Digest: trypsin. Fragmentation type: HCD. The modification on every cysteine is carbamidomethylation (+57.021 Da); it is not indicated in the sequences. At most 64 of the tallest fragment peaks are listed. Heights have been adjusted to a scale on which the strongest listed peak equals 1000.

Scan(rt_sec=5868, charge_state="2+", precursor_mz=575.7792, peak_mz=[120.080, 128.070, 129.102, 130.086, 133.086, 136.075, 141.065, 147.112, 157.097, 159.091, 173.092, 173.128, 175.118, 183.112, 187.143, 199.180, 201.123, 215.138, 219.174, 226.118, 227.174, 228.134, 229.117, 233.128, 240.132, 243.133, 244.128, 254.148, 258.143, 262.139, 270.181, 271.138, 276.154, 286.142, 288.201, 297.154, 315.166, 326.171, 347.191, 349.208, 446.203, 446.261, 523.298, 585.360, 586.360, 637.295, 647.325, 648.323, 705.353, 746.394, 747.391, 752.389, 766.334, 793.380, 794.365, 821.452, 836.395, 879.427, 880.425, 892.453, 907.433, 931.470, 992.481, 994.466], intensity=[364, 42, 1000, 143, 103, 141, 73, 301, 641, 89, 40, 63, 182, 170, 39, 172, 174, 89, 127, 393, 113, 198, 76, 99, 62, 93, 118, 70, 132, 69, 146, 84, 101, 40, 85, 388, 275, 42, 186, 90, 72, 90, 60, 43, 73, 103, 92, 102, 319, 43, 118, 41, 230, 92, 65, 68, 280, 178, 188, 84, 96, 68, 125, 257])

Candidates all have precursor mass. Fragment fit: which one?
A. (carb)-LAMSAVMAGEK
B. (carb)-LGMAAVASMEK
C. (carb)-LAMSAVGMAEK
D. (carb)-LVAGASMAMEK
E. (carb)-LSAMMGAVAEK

E, namely (carb)-LSAMMGAVAEK.

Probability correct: 99%
Peak annotations: 129.102: a1 | 130.086: y1-NH3 | 147.112: y1 | 157.097: b1 | 226.118: b2-H2O | 228.134: int GAV | 244.128: b2 | 258.143: y2-H2O | 276.154: y2 | 297.154: b3-H2O | 315.166: b3 | 347.191: y3 | 446.203: b4 | 446.261: y4 | 705.353: y7 | 836.395: y8 | 907.433: y9 | 994.466: y10